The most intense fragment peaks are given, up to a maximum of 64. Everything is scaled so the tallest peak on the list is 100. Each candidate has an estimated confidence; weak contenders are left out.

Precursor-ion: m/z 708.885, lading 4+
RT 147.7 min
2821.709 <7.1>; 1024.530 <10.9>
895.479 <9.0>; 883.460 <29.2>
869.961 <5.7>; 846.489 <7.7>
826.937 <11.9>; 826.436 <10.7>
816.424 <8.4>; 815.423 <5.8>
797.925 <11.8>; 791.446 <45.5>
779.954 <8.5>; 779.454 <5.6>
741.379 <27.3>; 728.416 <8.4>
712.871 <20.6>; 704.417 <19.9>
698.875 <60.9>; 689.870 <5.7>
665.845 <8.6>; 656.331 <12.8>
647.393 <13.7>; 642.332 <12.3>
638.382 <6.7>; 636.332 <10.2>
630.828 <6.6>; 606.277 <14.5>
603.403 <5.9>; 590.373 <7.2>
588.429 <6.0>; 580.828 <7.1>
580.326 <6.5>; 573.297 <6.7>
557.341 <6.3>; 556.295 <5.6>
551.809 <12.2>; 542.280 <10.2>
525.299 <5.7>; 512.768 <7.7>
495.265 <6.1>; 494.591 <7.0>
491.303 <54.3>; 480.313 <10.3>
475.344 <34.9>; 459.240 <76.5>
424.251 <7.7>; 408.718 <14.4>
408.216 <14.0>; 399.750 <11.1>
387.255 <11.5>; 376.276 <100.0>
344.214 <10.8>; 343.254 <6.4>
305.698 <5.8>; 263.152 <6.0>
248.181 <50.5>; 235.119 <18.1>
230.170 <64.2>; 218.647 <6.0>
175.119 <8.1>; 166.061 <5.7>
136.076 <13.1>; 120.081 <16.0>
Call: [TMT6plex]-GHTLAGEEFM[Oxidation]GLGLGNLVSGGVDK[TMT6plex] (0.90)
Mods: a TMT 6/10/11-plex tag on the N-terminus, oxidation on M10 and a TMT 6/10/11-plex tag on K24 | Matched intensity: 36% | Backbone bonds with an ion: 11 of 23 | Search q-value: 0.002 | Protein: Brefeldin A-inhibited guanine nucleotide-exchange protein 2 (ARFGEF2, Q9Y6D5) | Protein positions: 1027-1050 | Taxon: Homo sapiens | Measured neutral mass: 2831.511 Da | Order not shown by the fragments: G1-H2, A5-E7, F9-V18
Peaks accounted for:
| m/z | ion |
|---|---|
| 376.28 | y1+ |
| 230.17 | whole tag |
| 491.30 | y2+ |
| 791.45 | y6+ |
| 704.42 | y5+ |
| 120.08 | immonium F |
| 647.39 | y4+ |
| 1024.53 | b8+ |
| 895.48 | b7+ |
| 512.77 | b8++ |
| 424.25 | b2+ |
| 590.37 | y3+ |
| 638.38 | b4+ |
| 263.15 | b3++ |
| 525.30 | b3+ |

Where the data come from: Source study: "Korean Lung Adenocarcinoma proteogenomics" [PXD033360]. The sample analysed here came from Homo sapiens. Experimental condition: material: lung tissue; clinical group: never-smoker lung adenocarcinoma without EGFR or ALK alteration; extract: tryptic peptides, high-pH reversed-phase fraction, global proteome; fraction: 4. Protease used: trypsin. MS2 spectra: HCD, acquired on Q Exactive.